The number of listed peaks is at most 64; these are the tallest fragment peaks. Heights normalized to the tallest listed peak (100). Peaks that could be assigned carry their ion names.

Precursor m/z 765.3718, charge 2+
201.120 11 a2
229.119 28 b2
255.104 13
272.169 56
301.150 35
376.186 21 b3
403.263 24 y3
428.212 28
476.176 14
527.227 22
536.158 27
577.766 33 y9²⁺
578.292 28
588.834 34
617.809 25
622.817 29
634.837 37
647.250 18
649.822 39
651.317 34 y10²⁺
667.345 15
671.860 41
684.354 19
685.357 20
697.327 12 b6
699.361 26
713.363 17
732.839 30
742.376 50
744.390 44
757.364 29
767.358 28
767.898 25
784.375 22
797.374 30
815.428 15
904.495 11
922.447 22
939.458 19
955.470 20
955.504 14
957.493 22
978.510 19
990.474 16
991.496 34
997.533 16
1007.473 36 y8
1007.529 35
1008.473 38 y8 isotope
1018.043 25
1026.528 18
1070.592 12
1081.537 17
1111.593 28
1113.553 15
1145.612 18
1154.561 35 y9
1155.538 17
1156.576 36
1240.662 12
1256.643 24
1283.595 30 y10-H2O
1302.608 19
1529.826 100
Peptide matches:
1) DIFFSSDWEQKK (confidence 0.90)
Cleavages seen: 5 of 11 | Protein's organism: Flavobacterium johnsoniae | Neutral mass: 1528.729 Da | Order taken from the database: D1-I2, D7-E9, Q10-K12

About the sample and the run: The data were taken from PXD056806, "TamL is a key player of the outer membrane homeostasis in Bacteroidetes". Source organism: Flavobacterium johnsoniae. Sample details: medium: CYE medium. Peptides were generated by digestion with trypsin. The spectra were recorded on timsTOF Pro.